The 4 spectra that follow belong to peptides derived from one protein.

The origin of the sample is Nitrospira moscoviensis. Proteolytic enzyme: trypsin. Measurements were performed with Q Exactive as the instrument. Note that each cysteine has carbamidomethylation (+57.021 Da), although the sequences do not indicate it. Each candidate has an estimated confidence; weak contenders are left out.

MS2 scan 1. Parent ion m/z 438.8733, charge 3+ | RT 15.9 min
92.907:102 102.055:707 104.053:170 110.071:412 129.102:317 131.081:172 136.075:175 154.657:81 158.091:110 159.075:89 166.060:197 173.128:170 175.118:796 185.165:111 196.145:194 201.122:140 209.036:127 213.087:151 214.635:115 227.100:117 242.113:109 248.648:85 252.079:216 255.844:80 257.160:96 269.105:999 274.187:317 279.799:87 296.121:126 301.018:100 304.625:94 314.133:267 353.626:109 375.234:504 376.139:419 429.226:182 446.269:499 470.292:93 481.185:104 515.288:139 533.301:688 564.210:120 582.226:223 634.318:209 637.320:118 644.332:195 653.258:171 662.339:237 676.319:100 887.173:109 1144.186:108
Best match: MHPDTAESATVR
Match confidence: 0.99
Lower-ranked matches: none found
Fragment matches: [(269.105, "b(2)"), (175.118, "y(1)"), (102.055, "Imm-E"), (533.301, "y(5)"), (375.234, "y(3)"), (446.269, "y(4)"), (110.071, "Imm-H"), (274.187, "y(2)"), (314.133, "int(PDT)"), (662.339, "y(6)"), (582.226, "b(5)"), (644.332, "y(6)-18"), (131.081, "int(SA-28)"), (653.258, "b(6)"), (104.053, "Imm-M"), (173.128, "int(TV-28)"), (213.087, "int(PD)"), (201.122, "int(TV)"), (515.288, "y(5)-18"), (296.121, "int(PDT-18)"), (564.210, "b(5)-18"), (214.635, "y(4)-18^2"), (158.091, "y(1)-17"), (481.185, "b(4)"), (257.160, "y(2)-17"), (159.075, "int(SA)")]

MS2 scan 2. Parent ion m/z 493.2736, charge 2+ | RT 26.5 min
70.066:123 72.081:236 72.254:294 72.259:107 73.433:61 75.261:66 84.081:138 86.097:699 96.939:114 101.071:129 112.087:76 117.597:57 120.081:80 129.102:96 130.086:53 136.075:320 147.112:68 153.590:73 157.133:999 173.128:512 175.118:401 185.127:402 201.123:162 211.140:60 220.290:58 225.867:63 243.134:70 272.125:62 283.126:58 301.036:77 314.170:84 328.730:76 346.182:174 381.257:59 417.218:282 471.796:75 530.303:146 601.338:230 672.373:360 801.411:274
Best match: AIEAALAGNR
Match confidence: 0.99
Lower-ranked matches: none found
Fragment matches: [(157.133, "a(2)"), (86.097, "Imm-L/I"), (185.127, "b(2)"), (175.118, "y(1)"), (672.373, "y(7)"), (417.218, "y(4)"), (801.411, "y(8)"), (601.338, "y(6)"), (346.182, "y(3)"), (530.303, "y(5)"), (314.170, "b(3)"), (112.087, "Imm-R-17"), (243.134, "int(IE)"), (272.125, "int(EAA)")]

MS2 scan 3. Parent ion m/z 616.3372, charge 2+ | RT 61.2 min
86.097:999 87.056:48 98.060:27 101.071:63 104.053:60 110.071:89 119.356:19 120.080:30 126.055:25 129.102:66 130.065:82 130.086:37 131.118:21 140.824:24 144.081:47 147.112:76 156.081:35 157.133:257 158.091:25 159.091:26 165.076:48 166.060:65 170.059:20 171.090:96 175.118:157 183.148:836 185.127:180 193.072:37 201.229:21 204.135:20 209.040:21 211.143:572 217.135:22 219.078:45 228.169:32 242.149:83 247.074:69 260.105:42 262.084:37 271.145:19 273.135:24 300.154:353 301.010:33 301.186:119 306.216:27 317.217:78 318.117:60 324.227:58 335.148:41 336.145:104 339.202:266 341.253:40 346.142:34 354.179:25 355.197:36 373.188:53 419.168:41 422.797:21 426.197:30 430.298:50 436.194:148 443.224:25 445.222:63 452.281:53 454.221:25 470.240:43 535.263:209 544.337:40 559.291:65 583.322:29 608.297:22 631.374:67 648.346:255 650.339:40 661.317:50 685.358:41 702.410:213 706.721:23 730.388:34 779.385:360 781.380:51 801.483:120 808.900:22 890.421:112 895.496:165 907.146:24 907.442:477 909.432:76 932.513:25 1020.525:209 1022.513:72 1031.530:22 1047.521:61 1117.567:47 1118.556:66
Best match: LADMVASNLGLK
Match confidence: 0.99
Lower-ranked matches: none found
Fragment matches: [(86.097, "Imm-L/I"), (300.154, "b(3)"), (157.133, "a(2)"), (702.410, "y(7)"), (185.127, "b(2)"), (801.483, "y(8)"), (317.217, "y(3)"), (147.112, "y(1)"), (631.374, "y(6)"), (129.102, "y(1)-18"), (104.053, "Imm-M"), (430.298, "y(4)"), (87.056, "Imm-N"), (544.337, "y(5)"), (130.086, "y(1)-17"), (346.142, "int(DMV)"), (932.513, "y(9)")]
Probable second peptide in the scan: LPIQMIVTCR (2+, m/z 615.84): y(1) 175.118, b(2) 211.143, b(3) 324.227, y(2) 335.148, y(3) 436.194, b(4) 452.281, y(4) 535.263, b(5) 583.322, y(5) 648.346, y(6) 779.385, y(7) 907.442, y(8) 1020.525

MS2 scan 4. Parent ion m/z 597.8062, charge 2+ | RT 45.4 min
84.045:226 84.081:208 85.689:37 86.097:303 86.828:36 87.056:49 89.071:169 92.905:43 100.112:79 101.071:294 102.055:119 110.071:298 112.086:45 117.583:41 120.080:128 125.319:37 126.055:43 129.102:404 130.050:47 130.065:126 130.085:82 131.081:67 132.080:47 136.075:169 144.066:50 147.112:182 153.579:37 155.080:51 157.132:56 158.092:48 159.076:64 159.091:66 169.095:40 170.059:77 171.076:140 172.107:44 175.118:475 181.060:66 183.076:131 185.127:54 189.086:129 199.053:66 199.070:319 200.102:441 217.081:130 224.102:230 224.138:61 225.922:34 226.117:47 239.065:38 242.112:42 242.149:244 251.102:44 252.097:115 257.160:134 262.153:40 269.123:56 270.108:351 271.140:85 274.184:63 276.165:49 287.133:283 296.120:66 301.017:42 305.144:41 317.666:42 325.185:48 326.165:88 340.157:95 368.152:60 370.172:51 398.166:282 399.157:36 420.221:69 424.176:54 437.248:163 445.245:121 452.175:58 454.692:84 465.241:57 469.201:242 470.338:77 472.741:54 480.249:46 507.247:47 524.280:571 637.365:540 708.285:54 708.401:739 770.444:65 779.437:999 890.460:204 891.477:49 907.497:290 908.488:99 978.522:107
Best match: ESAQAALSYVR
Match confidence: 0.99
Lower-ranked matches: none found
Fragment matches: [(779.437, "y(7)"), (708.401, "y(6)"), (524.280, "y(4)"), (637.365, "y(5)"), (175.118, "y(1)"), (200.102, "int(AQ)"), (270.108, "b(3)-18"), (199.070, "b(2)-18"), (86.097, "Imm-L/I"), (101.071, "Imm-Q"), (907.497, "y(8)"), (287.133, "int(SAQ)"), (398.166, "b(4)-18"), (469.201, "b(5)-18"), (84.045, "Imm-E-18"), (890.460, "y(8)-17"), (136.075, "Imm-Y"), (437.248, "y(3)"), (257.160, "y(2)-17"), (217.081, "b(2)"), (189.086, "a(2)"), (445.245, "y(8)-18^2"), (102.055, "a(1)"), (271.140, "int(AQA)"), (420.221, "y(3)-17"), (131.081, "int(SA-28)"), (159.076, "int(SA)"), (274.184, "y(2)"), (157.132, "int(AL-28)"), (269.123, "int(SAQ-18)"), (185.127, "int(AL)"), (158.092, "y(1)-17"), (112.086, "Imm-R-17"), (251.102, "int(SY)"), (172.107, "int(AQ-28)")]

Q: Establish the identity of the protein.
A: Lon protease (lon, A0A0K2GGH6).

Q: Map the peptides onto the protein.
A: AIEAALAGNR (49-58), LADMVASNLGLK (177-188), MHPDTAESATVR (293-304), ESAQAALSYVR (648-658).

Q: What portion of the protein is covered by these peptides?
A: 45 of 835 residues; coverage 5%.